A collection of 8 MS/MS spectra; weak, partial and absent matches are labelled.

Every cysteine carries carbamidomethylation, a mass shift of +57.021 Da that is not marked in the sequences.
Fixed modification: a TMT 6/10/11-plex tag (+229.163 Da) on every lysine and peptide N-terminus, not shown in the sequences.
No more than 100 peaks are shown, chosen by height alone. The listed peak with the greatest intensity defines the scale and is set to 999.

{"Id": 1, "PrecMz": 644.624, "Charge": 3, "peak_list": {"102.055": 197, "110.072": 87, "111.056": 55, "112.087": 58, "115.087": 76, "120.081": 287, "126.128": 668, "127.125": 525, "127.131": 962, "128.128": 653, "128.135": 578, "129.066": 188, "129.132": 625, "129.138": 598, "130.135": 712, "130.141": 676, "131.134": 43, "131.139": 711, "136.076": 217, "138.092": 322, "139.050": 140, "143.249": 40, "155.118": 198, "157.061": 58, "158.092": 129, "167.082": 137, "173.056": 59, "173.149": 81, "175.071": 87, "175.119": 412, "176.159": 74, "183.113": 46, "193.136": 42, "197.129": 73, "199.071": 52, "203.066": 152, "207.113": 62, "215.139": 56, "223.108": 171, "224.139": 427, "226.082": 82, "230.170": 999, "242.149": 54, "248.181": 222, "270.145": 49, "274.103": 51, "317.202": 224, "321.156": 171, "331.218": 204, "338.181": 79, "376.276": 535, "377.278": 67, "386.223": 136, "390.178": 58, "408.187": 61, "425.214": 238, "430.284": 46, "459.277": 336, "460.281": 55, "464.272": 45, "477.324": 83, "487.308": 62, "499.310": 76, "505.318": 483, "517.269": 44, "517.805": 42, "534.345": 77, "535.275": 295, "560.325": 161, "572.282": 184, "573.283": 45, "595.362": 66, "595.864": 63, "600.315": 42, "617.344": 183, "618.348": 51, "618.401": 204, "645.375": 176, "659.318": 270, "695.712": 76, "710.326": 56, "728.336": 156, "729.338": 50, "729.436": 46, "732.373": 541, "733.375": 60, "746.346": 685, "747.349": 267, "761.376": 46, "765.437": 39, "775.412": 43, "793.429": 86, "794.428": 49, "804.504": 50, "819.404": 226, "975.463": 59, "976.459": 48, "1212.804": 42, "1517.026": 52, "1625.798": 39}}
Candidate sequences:
* TQTGDSS(ph)SISSFSYR (45%)
* TQTGDSSS(ph)ISSFSYR (45%)
Precursor neutral mass: 1930.850 Da
Fragment ions, assuming the first:
* 230.170 = cleaved tag
* 127.131 = tag reporter
* 130.135 = tag reporter
* 131.139 = tag reporter
* 746.346 = y6+
* 130.141 = tag reporter
* 126.128 = tag reporter
* 128.128 = tag reporter
* 129.132 = tag reporter
* 129.138 = tag reporter
* 128.135 = tag reporter
* 732.373 = b5+
* 127.125 = tag reporter
* 175.119 = y1+
* 459.277 = b2+
* 120.081 = F immonium
* 659.318 = y5+
* 747.349 = y6+ M+1
* 425.214 = y3+
* 819.404 = b6+
* 136.076 = Y immonium
* 331.218 = b1+
* 572.282 = y4+
* 617.344 = b4+
* 321.156 = y2-NH3+
* 560.325 = b3+
* 728.336 = y6-H2O+
* 158.092 = y1-NH3+
* 338.181 = y2+
* 408.187 = y3-NH3+
* 733.375 = b5+ M+1
* 975.463 = b8-H3PO4+
* 112.087 = R-NH3 immonium
* 460.281 = b2+ M+1
* 274.103 = int(TGD)
* 618.348 = b4+ M+1
* 729.338 = y6-H2O+ M+1
* 976.459 = b8-H3PO4+ M+1
* 573.283 = y4+ M+1
* 131.134 = tag reporter
* 600.315 = b4-NH3+

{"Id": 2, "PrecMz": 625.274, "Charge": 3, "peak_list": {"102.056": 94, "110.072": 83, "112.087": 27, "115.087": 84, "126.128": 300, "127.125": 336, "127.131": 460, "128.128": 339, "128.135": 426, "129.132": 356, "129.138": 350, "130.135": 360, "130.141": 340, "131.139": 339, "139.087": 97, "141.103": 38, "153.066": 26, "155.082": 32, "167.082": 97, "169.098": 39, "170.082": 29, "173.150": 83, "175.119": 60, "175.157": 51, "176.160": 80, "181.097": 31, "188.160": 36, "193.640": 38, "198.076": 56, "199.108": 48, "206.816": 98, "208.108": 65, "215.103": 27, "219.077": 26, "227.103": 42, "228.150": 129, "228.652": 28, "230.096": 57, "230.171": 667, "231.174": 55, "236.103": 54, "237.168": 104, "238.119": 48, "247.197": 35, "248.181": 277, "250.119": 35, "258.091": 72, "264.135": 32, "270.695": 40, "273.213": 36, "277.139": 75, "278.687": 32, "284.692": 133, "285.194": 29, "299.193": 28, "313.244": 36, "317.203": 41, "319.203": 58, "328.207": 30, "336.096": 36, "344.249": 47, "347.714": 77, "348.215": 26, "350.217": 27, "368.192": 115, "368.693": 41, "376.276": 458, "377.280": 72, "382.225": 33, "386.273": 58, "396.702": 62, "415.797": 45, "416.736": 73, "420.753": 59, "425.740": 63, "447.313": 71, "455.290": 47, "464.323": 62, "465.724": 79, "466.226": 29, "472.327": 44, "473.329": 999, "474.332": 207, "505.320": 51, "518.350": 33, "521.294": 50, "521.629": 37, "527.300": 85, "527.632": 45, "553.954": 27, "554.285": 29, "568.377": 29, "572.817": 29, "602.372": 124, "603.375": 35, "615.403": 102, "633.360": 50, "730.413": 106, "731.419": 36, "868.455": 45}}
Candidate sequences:
* RS(ph)LS(ph)GSS(ph)PCPK (50%)
* RS(ph)LS(ph)GS(ph)SPCPK (30%)
* RS(ph)LSGS(ph)S(ph)PCPK (15%)
Precursor neutral mass: 1872.800 Da
Fragment ions, assuming the first:
* 473.329 = y2+
* 230.171 = cleaved tag
* 127.131 = tag reporter
* 376.276 = y1+
* 128.135 = tag reporter
* 130.135 = tag reporter
* 129.132 = tag reporter
* 129.138 = tag reporter
* 130.141 = tag reporter
* 128.128 = tag reporter
* 131.139 = tag reporter
* 127.125 = tag reporter
* 126.128 = tag reporter
* 474.332 = y2+ M+1
* 284.692 = b3-H3PO4++
* 228.150 = b2-H3PO4++
* 368.192 = b4-H3PO4++
* 730.413 = y4+
* 237.168 = y2++
* 277.139 = b2++
* 377.280 = y1+ M+1
* 396.702 = b5-H3PO4++
* 386.273 = b1+
* 231.174 = cleaved tag M+1
* 633.360 = y3+
* 455.290 = b2-H3PO4+
* 368.693 = b4-H3PO4++ M+1
* 193.640 = b1++
* 731.419 = y4+ M+1
* 568.377 = b3-H3PO4+
* 285.194 = b3-H3PO4++ M+1
* 228.652 = b2-H3PO4++ M+1
* 112.087 = R-NH3 immonium

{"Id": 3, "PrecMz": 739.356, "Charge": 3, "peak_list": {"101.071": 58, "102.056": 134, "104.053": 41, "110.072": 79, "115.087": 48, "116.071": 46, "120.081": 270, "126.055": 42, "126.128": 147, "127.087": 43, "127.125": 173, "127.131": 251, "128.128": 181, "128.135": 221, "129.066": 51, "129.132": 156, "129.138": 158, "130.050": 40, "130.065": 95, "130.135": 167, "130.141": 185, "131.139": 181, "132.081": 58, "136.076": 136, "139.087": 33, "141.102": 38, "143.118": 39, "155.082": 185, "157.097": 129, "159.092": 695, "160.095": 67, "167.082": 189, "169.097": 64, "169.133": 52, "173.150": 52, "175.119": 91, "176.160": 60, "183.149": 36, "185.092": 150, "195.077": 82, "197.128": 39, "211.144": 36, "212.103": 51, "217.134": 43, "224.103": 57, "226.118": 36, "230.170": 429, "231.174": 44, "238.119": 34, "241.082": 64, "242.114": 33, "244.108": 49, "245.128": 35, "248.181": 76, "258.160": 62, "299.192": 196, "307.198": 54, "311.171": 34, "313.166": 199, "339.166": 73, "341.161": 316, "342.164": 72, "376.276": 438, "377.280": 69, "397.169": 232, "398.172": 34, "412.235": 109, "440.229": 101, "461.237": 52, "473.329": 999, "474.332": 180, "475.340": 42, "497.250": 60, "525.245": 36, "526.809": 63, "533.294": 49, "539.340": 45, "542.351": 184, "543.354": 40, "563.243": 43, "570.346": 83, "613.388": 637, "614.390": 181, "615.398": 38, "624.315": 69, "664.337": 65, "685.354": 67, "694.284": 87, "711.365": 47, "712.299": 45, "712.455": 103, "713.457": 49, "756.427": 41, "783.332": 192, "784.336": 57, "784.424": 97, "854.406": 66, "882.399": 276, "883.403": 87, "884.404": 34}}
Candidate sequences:
* S(ph)PSMAVPSPGWVAS(ph)PK (99%)
Mods: phosphorylation on S1 and phosphorylation on S14
Explained intensity: 76%
Precursor neutral mass: 2215.046 Da
Fragment ions:
* 473.329 = y2+
* 159.092 = W immonium
* 613.388 = y4-H3PO4+
* 376.276 = y1+
* 230.170 = cleaved tag
* 341.161 = int(PGW)
* 882.399 = b6+
* 127.131 = tag reporter
* 397.169 = b1+
* 128.135 = tag reporter
* 783.332 = b5+
* 167.082 = int(PS-H2O)
* 155.082 = int(PG)
* 130.141 = tag reporter
* 542.351 = y3-H3PO4+
* 128.128 = tag reporter
* 131.139 = tag reporter
* 614.390 = y4-H3PO4+ M+1
* 474.332 = y2+ M+1
* 127.125 = tag reporter
* 130.135 = tag reporter
* 129.138 = tag reporter
* 129.132 = tag reporter
* 185.092 = int(PS)
* 126.128 = tag reporter
* 157.097 = int(PS-CO)
* 712.455 = y5-H3PO4+
* 440.229 = int(PGWV)
* 784.424 = b6-H3PO4+
* 694.284 = b4-H2O+
* 883.403 = b6+ M+1
* 339.166 = int(PSPG)
* 342.164 = int(PGW) M+1
* 377.280 = y1+ M+1
* 624.315 = int(PSPGWV)
* 685.354 = b5-H3PO4+
* 160.095 = W immonium M+1
* 854.406 = a6+
* 526.809 = y8-H3PO4++
* 784.336 = b5+ M+1
* 224.103 = int(SPG-H2O)
* 307.198 = y4-H3PO4++
* 169.133 = int(VP-CO)
* 244.108 = int(GW)
* 713.457 = y5-H3PO4+ M+1
* 711.365 = y4+
* 712.299 = b4+
* 231.174 = cleaved tag M+1
* 127.087 = int(PG-CO)
* 563.243 = b3-H2O+
* 475.340 = y2+ M+2
* 104.053 = M immonium
* 543.354 = y3-H3PO4+ M+1
* 197.128 = int(VP)
* 615.398 = y4-H3PO4+ M+2
* 525.245 = int(PSPGW)
* 398.172 = b1+ M+1
* 884.404 = b6+ M+2
* 242.114 = int(SPG)

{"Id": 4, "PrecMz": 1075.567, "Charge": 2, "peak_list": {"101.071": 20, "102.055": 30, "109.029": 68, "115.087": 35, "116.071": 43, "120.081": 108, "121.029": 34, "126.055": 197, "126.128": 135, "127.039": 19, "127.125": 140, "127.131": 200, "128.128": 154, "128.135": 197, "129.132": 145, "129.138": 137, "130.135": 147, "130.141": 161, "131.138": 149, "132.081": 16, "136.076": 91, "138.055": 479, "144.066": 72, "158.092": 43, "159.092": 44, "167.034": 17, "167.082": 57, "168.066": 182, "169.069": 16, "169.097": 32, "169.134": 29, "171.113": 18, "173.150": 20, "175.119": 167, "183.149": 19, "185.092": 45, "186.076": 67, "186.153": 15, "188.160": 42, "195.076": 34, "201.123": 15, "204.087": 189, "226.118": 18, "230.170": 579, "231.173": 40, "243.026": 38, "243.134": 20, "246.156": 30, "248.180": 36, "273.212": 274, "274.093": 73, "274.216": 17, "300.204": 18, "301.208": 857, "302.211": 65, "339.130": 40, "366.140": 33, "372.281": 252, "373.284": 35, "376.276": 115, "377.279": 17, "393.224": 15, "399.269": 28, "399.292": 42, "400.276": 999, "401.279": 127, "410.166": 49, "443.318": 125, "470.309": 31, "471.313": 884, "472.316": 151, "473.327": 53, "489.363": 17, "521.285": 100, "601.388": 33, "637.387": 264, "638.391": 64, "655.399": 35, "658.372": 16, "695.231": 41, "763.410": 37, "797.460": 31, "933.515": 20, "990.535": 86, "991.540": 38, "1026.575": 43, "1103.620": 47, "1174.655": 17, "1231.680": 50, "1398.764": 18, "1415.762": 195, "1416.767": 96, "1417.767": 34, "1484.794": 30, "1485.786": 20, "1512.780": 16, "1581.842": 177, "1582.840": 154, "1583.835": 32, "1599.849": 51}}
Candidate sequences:
* AVAPS(ph)PSGAIGGLLEQFAR (98%)
Mods: phosphorylation on S5
Explained intensity: 76%
Precursor neutral mass: 2149.119 Da
Fragment ions:
* 400.276 = b2+
* 471.313 = b3+
* 301.208 = b1+
* 230.170 = cleaved tag
* 273.212 = a1+
* 637.387 = b5-H3PO4+
* 372.281 = a2+
* 127.131 = tag reporter
* 128.135 = tag reporter
* 1415.762 = y14+
* 1581.842 = y16-H3PO4+
* 175.119 = y1+
* 130.141 = tag reporter
* 128.128 = tag reporter
* 1582.840 = y16-H3PO4+ M+1
* 472.316 = b3+ M+1
* 131.138 = tag reporter
* 130.135 = tag reporter
* 129.132 = tag reporter
* 127.125 = tag reporter
* 129.138 = tag reporter
* 126.128 = tag reporter
* 401.279 = b2+ M+1
* 443.318 = a3+
* 120.081 = F immonium
* 521.285 = y4+
* 1416.767 = y14+ M+1
* 990.535 = y9+
* 302.211 = b1+ M+1
* 638.391 = b5-H3PO4+ M+1
* 167.082 = int(PS-H2O)
* 473.327 = b3+ M+2
* 1231.680 = y12+
* 1103.620 = y10+
* 185.092 = int(PS)
* 158.092 = y1-NH3+
* 1026.575 = precursor-H3PO4++
* 231.173 = cleaved tag M+1
* 991.540 = y9+ M+1
* 763.410 = y6+
* 373.284 = a2+ M+1
* 1417.767 = y14+ M+2
* 1583.835 = y16-H3PO4+ M+2
* 169.097 = int(AP)
* 246.156 = y2+
* 1484.794 = y15-H3PO4+
* 102.055 = E immonium
* 101.071 = Q immonium
* 243.134 = int(LE)
* 933.515 = y8+
* 1485.786 = y15-H3PO4+ M+1
* 171.113 = int(VA)
* 274.216 = a1+ M+1
* 1174.655 = y11+
* 393.224 = y3+

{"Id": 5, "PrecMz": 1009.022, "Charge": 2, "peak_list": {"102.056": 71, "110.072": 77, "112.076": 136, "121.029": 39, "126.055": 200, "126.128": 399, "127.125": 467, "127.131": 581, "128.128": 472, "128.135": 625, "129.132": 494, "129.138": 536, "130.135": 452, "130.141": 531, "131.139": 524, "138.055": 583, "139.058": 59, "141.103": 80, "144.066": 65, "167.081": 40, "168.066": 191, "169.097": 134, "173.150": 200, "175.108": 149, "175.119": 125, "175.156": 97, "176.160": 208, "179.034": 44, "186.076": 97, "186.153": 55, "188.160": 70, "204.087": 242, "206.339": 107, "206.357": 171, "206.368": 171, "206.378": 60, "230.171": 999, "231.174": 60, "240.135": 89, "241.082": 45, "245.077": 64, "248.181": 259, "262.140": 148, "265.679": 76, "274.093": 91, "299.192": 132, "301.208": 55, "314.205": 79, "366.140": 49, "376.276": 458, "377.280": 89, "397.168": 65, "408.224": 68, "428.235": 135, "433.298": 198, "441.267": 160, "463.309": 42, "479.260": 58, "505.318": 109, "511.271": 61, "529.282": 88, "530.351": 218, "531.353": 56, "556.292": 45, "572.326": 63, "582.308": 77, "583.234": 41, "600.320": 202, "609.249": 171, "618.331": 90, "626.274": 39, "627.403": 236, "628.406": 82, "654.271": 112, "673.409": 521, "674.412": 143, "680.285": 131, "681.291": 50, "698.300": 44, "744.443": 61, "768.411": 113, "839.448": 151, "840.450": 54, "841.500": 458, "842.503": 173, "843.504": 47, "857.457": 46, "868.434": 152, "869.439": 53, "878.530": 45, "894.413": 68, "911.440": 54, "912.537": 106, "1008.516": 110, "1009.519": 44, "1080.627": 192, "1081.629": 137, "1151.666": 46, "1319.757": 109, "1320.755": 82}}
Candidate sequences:
* S(ph)ETAPAAPAAPAPAEK (98%)
Mods: phosphorylation on S1
Explained intensity: 61%
Precursor neutral mass: 2016.029 Da
Fragment ions:
* 230.171 = cleaved tag
* 128.135 = tag reporter
* 127.131 = tag reporter
* 129.138 = tag reporter
* 130.141 = tag reporter
* 131.139 = tag reporter
* 673.409 = y4+
* 129.132 = tag reporter
* 128.128 = tag reporter
* 127.125 = tag reporter
* 841.500 = y6+
* 376.276 = y1+
* 130.135 = tag reporter
* 126.128 = tag reporter
* 600.320 = b4-H3PO4+
* 1080.627 = y9+
* 842.503 = y6+ M+1
* 609.249 = b3-H2O+
* 839.448 = b7-H3PO4+
* 674.412 = y4+ M+1
* 1081.629 = y9+ M+1
* 428.235 = b2-H3PO4+
* 680.285 = b4-H2O+
* 768.411 = b6-H3PO4+
* 505.318 = y2+
* 1319.757 = y12+
* 912.537 = y7+
* 377.280 = y1+ M+1
* 240.135 = int(APA)
* 529.282 = b3-H3PO4+
* 1320.755 = y12+ M+1
* 102.056 = E immonium
* 408.224 = int(PAAPA)
* 397.168 = b1+
* 744.443 = y5+
* 231.174 = cleaved tag M+1
* 479.260 = int(PAAPAA)
* 840.450 = b7-H3PO4+ M+1
* 681.291 = b4-H2O+ M+1
* 843.504 = y6+ M+2
* 1151.666 = y10+
* 698.300 = b4+

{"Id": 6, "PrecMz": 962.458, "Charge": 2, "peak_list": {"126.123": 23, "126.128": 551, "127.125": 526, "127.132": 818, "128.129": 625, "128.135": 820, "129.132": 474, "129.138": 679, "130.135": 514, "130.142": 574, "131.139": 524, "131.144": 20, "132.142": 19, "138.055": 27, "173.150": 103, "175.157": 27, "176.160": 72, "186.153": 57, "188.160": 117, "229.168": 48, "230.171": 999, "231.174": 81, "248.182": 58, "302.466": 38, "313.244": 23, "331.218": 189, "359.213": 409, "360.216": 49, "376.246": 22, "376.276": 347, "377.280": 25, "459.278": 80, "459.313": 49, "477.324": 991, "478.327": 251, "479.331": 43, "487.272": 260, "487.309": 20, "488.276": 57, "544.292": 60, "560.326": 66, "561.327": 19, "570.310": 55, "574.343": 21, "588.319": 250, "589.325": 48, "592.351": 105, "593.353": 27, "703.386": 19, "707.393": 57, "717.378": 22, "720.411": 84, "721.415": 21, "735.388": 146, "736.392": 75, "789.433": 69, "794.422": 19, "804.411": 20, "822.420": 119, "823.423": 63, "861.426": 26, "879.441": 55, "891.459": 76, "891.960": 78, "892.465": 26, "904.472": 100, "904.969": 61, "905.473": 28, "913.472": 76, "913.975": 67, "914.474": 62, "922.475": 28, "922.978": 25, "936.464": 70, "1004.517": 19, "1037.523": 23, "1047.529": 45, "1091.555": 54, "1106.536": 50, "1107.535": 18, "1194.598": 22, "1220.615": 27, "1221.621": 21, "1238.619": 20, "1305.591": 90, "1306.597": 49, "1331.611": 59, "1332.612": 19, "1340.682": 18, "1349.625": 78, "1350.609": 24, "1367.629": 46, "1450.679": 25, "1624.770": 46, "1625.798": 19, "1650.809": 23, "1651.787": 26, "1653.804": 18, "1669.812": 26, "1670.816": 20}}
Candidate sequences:
* EQTFSGGTS(ph)QDTK (98%)
Mods: phosphorylation on S9
Explained intensity: 88%
Precursor neutral mass: 1922.901 Da
Fragment ions:
* 230.171 = cleaved tag
* 477.324 = y2+
* 128.135 = tag reporter
* 127.132 = tag reporter
* 129.138 = tag reporter
* 128.129 = tag reporter
* 130.142 = tag reporter
* 126.128 = tag reporter
* 127.125 = tag reporter
* 131.139 = tag reporter
* 130.135 = tag reporter
* 129.132 = tag reporter
* 359.213 = b1+
* 376.276 = y1+
* 487.272 = b2+
* 478.327 = y2+ M+1
* 588.319 = b3+
* 331.218 = a1+
* 735.388 = b4+
* 822.420 = b5+
* 592.351 = y3+
* 720.411 = y4+
* 231.174 = cleaved tag M+1
* 459.278 = a2+
* 1349.625 = b11-H3PO4+
* 913.472 = precursor-H3PO4++
* 736.392 = b4+ M+1
* 936.464 = b7+
* 789.433 = y5-H3PO4+
* 913.975 = precursor-H3PO4++ M+1
* 560.326 = a3+
* 823.423 = b5+ M+1
* 914.474 = precursor-H3PO4++ M+2
* 707.393 = a4+
* 488.276 = b2+ M+1
* 570.310 = b3-H2O+
* 879.441 = b6+
* 1091.555 = y9-H3PO4+
* 1106.536 = b9-H3PO4+
* 459.313 = y2-H2O+
* 360.216 = b1+ M+1
* 589.325 = b3+ M+1
* 479.331 = y2+ M+2
* 593.353 = y3+ M+1
* 861.426 = b6-H2O+
* 377.280 = y1+ M+1
* 1450.679 = b12-H3PO4+
* 1350.609 = b11-H3PO4+ M+1
* 126.123 = tag reporter
* 717.378 = b4-H2O+
* 721.415 = y4+ M+1
* 574.343 = y3-H2O+
* 1238.619 = y10-H3PO4+
* 131.144 = tag reporter
* 804.411 = b5-H2O+
* 1004.517 = y8-H3PO4+
* 703.386 = y4-NH3+
* 794.422 = a5+
* 561.327 = a3+ M+1
* 132.142 = tag reporter M+1
* 1107.535 = b9-H3PO4+ M+1

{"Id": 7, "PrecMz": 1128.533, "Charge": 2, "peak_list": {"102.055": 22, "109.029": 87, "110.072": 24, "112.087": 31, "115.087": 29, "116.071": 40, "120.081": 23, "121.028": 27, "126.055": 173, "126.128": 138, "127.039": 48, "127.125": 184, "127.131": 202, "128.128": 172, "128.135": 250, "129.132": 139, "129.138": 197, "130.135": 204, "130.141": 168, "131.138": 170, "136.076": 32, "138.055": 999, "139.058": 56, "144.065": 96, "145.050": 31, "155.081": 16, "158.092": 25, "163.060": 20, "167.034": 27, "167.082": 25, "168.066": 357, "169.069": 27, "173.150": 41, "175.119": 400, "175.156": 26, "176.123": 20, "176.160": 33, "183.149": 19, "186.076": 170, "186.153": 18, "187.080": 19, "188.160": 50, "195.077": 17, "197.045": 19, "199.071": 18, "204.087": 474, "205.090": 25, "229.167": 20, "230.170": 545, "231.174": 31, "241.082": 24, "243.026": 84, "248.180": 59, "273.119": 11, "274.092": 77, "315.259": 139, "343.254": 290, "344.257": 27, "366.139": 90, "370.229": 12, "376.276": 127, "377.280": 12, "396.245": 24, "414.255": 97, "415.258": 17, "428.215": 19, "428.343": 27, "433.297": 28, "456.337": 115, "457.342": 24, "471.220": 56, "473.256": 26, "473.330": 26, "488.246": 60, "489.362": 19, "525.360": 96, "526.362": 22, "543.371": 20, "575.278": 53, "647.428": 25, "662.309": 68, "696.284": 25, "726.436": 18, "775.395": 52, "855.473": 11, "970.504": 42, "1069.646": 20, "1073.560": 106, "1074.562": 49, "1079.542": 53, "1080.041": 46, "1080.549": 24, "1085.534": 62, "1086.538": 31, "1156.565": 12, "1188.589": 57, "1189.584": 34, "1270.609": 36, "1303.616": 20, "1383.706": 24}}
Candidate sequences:
* LLSS(ph)NEDDANILSSPTDR (80%)
* LLS(ph)SNEDDANILSSPTDR (20%)
Precursor neutral mass: 2255.051 Da
Fragment ions, assuming the first:
* 230.170 = cleaved tag
* 175.119 = y1+
* 343.254 = b1+
* 128.135 = tag reporter
* 130.135 = tag reporter
* 127.131 = tag reporter
* 129.138 = tag reporter
* 127.125 = tag reporter
* 128.128 = tag reporter
* 131.138 = tag reporter
* 130.141 = tag reporter
* 129.132 = tag reporter
* 315.259 = a1+
* 126.128 = tag reporter
* 456.337 = b2+
* 1073.560 = y10+
* 525.360 = b3-H2O+
* 662.309 = y6+
* 1085.534 = b8-H3PO4+
* 488.246 = y4+
* 1188.589 = y11+
* 471.220 = y4-NH3+
* 575.278 = y5+
* 1079.542 = precursor-H3PO4++
* 775.395 = y7+
* 1074.562 = y10+ M+1
* 1080.041 = precursor-H3PO4++ M+1
* 970.504 = b7-H3PO4+
* 1270.609 = b10-H3PO4+
* 1189.584 = y11+ M+1
* 231.174 = cleaved tag M+1
* 1086.538 = b8-H3PO4+ M+1
* 112.087 = R-NH3 immonium
* 344.257 = b1+ M+1
* 428.343 = a2+
* 158.092 = y1-NH3+
* 1080.549 = precursor-H3PO4++ M+2
* 457.342 = b2+ M+1
* 1383.706 = b11-H3PO4+
* 526.362 = b3-H2O+ M+1
* 102.055 = E immonium
* 543.371 = b3+
* 176.123 = y1+ M+1
* 1303.616 = y12+
* 726.436 = b5-H3PO4+
* 1156.565 = b9-H3PO4+
* 855.473 = b6-H3PO4+
* 273.119 = y2-NH3+

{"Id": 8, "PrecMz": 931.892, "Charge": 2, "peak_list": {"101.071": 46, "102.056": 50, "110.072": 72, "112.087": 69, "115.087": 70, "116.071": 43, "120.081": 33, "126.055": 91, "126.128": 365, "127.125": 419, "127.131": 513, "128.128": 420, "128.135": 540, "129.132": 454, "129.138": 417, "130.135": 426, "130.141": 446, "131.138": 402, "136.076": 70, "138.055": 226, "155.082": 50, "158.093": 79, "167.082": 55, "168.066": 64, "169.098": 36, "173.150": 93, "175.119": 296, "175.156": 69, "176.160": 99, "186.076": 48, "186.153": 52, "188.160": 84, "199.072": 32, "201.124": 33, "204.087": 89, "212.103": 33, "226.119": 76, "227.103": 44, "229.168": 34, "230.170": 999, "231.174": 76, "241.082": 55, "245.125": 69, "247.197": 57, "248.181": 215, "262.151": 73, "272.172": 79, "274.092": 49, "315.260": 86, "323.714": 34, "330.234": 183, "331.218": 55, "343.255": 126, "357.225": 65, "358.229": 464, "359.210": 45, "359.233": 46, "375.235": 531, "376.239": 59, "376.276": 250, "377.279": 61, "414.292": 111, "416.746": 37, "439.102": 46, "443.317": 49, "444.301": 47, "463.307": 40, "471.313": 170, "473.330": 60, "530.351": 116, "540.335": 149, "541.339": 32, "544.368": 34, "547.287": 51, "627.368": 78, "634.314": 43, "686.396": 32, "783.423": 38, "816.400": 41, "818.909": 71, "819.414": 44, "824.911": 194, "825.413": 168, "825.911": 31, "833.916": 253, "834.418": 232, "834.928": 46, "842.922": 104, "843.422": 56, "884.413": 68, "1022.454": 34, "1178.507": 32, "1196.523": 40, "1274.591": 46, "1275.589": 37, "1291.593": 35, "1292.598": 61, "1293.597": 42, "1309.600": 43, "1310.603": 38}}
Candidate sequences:
* QLS(ph)SSS(ph)SYSGDISR (55%)
* QLSSS(ph)S(ph)SYSGDISR (20%)
* QLS(ph)SS(ph)SSYSGDISR (5%)
* QLSS(ph)SS(ph)SYSGDISR (5%)
Precursor neutral mass: 1861.769 Da
Fragment ions, assuming the first:
* 230.170 = cleaved tag
* 128.135 = tag reporter
* 375.235 = y3+
* 127.131 = tag reporter
* 358.229 = b1+
* 129.132 = tag reporter
* 130.141 = tag reporter
* 130.135 = tag reporter
* 128.128 = tag reporter
* 127.125 = tag reporter
* 129.138 = tag reporter
* 131.138 = tag reporter
* 126.128 = tag reporter
* 175.119 = y1+
* 330.234 = a1+
* 471.313 = b2+
* 540.335 = b3-H3PO4+
* 158.093 = y1-NH3+
* 627.368 = b4-H3PO4+
* 231.174 = cleaved tag M+1
* 262.151 = y2+
* 136.076 = Y immonium
* 112.087 = R-NH3 immonium
* 245.125 = y2-NH3+
* 884.413 = y8+
* 357.225 = y3-H2O+
* 376.239 = y3+ M+1
* 547.287 = y5+
* 443.317 = a2+
* 101.071 = Q immonium
* 359.233 = b1+ M+1
* 634.314 = y6+
* 541.339 = b3-H3PO4+ M+1

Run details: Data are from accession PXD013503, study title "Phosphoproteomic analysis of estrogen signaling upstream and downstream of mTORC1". The sample was sourced from Homo sapiens. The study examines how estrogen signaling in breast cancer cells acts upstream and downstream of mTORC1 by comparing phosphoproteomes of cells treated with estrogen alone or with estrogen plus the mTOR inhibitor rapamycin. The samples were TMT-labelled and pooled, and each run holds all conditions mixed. Analysis was carried out on Q Exactive.